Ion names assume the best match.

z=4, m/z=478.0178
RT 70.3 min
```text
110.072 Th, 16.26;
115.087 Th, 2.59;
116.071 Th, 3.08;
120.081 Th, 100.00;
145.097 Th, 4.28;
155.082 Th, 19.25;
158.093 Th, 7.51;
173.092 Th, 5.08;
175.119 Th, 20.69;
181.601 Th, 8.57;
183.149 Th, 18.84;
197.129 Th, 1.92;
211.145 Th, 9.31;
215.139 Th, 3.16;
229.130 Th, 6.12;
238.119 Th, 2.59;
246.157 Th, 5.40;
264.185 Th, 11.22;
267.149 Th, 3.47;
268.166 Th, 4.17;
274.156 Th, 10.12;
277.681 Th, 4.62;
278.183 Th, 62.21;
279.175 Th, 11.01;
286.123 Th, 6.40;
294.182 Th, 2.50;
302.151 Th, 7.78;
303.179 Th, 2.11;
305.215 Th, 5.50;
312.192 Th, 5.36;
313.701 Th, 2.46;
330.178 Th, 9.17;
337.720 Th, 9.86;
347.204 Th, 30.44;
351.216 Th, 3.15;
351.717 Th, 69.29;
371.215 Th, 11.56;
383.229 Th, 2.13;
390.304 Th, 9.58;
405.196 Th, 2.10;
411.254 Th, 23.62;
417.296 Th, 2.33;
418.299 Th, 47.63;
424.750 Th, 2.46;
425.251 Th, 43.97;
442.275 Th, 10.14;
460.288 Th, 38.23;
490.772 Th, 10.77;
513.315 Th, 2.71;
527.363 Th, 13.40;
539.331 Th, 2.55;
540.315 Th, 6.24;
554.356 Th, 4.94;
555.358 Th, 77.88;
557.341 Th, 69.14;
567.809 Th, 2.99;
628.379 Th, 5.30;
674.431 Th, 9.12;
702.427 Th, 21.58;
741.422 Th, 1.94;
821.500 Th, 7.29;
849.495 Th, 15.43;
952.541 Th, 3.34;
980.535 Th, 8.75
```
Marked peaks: immonium H at 110.072; immonium F at 120.081; int(TA-CO) at 145.097; int(PG) at 155.082; y1-NH3 at 158.093; int(TA) at 173.092; y1 at 175.119; int(PL-CO) at 183.149; int(LT-H2O) at 197.129; int(PL) at 211.145; int(LT) at 215.139; y2-NH3 at 229.130; y2 at 246.157; b2 2+ at 278.183; y5 2+ at 279.175; int(MPG) at 286.123; int(PLT-H2O) at 294.182; int(PGF) at 302.151; intact tag at 305.215; int(PLT) at 312.192; y3-NH3 at 330.178; y3 at 347.204; b3 2+ at 351.717; int(APLT) at 383.229; a1 at 390.304; b1 at 418.299; b4 2+ at 425.251; y4-H2O at 442.275; y4 at 460.288; b5 2+ at 490.772; a2 at 527.363; y5-H2O at 539.331; y5-NH3 at 540.315; b2 at 555.358; y5 at 557.341; b7 2+ at 567.809; y6 at 628.379; a3 at 674.431; b3 at 702.427; a4 at 821.500; b4 at 849.495; a5 at 952.541; b5 at 980.535
Proposed sequence: [TMTpro]-LHFFMPGFAPLTAR
Posterior probability: 0.99
Formula: C86[13C]7H138N20[15N]2O19S
Explained intensity: 87%
Bonds covered: 12 of 13
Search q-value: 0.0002
Order taken from the database: P6-G7

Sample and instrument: The sample was sourced from Mus musculus. The peptides result from digestion with trypsin. Peptides were fragmented with HCD and the spectra were recorded on Orbitrap Eclipse.